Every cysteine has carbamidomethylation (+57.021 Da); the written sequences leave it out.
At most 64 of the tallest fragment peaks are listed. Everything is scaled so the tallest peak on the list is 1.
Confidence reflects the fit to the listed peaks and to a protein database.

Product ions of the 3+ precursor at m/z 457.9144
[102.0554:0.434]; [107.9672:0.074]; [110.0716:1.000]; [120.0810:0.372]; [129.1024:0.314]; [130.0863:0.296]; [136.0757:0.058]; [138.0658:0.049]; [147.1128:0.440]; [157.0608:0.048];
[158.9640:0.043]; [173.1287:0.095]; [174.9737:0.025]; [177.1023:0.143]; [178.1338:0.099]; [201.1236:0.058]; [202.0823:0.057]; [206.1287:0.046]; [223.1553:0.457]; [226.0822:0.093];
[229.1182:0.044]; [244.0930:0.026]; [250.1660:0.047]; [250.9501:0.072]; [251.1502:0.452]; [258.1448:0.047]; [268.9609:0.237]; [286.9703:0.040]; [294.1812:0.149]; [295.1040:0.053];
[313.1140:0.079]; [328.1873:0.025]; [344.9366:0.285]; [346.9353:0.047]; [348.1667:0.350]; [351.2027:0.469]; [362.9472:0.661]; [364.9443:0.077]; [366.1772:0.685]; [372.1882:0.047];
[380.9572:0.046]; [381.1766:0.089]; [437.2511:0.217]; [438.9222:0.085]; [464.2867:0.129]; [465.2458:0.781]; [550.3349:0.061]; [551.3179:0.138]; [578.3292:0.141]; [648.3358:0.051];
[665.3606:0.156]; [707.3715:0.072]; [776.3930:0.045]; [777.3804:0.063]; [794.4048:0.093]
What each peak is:
- 147.1128: y1
- 294.1812: y2
- 351.2027: y3
- 464.2867: y4
- 551.3179: y5
- 665.3606: y6
- 794.4048: y7
- 251.1502: b2
- 366.1772: b3
- 465.2458: b4
- 578.3292: b5
- 707.3715: b6
- 129.1024: y1-H2O
- 130.0863: y1-NH3
- 648.3358: y6-NH3
- 776.3930: y7-H2O
- 777.3804: y7-NH3
- 348.1667: b3-H2O
- 223.1553: a2
- 437.2511: a4
- 550.3349: a5
- 173.1287: int(SL-CO)
- 201.1236: int(SL)
- 202.0823: int(NS)
- 226.0822: int(EN-H2O)
- 229.1182: int(ID)
- 244.0930: int(EN)
- 258.1448: int(SLG)
- 328.1873: int(IDV)
- 372.1882: int(NSLG)
- 102.0554: E immonium
- 110.0716: H immonium
- 120.0810: F immonium
Top candidate: HIDVLENSLGFK
Reliability: firm, 99%
Modified residues: none | Molecular formula: C62H98N16O19 | Precursor mass error: +1.4 ppm | Share of listed intensity explained: 77% | Bond coverage: 10 of 11 | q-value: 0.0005 | Order not shown by the fragments: H1-I2

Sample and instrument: The sample originates from Rattus norvegicus. Experimental condition: method: nanoLC-MS/MS, data-dependent acquisition, label-free. The enzyme used for digestion was trypsin.